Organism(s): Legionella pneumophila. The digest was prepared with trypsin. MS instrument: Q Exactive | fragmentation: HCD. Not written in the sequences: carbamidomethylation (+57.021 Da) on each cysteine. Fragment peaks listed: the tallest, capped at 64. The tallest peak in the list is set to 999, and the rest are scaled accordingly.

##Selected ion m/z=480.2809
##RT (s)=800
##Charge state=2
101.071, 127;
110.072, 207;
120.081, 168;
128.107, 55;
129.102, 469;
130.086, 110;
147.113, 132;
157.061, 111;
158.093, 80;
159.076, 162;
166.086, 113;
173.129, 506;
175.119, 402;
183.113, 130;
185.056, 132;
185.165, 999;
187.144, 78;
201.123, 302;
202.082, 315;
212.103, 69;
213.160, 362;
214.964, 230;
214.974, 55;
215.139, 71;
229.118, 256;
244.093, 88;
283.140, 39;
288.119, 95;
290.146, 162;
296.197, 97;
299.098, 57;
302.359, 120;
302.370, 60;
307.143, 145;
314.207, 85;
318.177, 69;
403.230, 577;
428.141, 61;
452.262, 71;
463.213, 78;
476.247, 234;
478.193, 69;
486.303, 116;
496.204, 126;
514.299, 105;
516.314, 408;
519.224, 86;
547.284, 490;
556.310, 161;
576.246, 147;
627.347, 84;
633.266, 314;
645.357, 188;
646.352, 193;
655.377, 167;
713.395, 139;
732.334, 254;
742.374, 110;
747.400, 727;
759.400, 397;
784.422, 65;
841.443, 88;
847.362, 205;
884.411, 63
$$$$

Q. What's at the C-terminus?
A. The residue is lysine (K).

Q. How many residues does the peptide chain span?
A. Residues: 10.

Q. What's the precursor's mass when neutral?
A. Taking the proton mass 1.00728 off the m/z and then multiplying by 2 gives 958.547 Da.

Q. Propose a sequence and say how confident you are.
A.
1. VITVAGTNGK, 99%

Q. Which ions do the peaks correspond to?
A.
a2 185.17
y8 747.40
y6 547.28
y1-H2O 129.10
b2 213.16
y5 476.25
y7 646.35
y1 147.11
y1-NH3 130.09
b3-H2O 296.20
b3 314.21
y3 318.18
Another precursor seems to contribute: SNNEIIDR [z=2] - y1 175.12, b2 202.08, y2 290.15, y3 403.23, y4 516.31, y5 645.36, y6 759.40